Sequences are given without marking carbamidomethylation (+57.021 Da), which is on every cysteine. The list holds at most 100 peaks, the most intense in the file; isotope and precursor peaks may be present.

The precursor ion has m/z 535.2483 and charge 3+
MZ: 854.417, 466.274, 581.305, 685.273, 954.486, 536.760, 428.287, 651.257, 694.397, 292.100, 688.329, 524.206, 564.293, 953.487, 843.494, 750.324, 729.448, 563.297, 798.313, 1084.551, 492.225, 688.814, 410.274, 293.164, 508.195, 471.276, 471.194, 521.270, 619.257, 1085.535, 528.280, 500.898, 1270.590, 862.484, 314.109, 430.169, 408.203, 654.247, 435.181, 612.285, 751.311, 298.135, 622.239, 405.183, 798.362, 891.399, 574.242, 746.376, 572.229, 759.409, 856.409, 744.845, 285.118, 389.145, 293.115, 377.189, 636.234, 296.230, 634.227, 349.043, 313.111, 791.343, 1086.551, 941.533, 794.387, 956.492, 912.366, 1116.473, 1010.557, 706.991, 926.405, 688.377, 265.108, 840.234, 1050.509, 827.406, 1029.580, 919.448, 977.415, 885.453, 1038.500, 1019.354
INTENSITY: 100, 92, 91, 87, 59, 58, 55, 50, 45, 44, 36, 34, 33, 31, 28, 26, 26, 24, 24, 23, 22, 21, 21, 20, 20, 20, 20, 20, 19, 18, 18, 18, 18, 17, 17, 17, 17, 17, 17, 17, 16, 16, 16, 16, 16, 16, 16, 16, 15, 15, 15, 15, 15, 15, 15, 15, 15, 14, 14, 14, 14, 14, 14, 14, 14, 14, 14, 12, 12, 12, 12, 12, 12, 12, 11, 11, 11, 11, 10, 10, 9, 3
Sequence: DID[Dehydrated]GHMVCLDKYR
How sure: favoured, 80%
Precursor neutral mass: 1602.723 Da
Assigned peaks: y3 at 466.274, y4 at 581.305, y5 at 694.397, y6 at 854.417, y7 at 953.487, b6 at 651.257, b7 at 750.324, y4-H2O at 563.297, a3 at 298.135

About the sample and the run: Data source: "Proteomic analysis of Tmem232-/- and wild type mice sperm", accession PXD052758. Sample from Mus musculus. Recorded for this sample: material: sperm from caudal epididymis; time: 8 weeks old; multiplexed genotypes: Tmem232 knockout and wild type. Proteins were subjected to digestion with trypsin. The peptides were measured on timsTOF Pro. Fragment m/z values are singly charged equivalents where a charge could be assigned, and as recorded otherwise.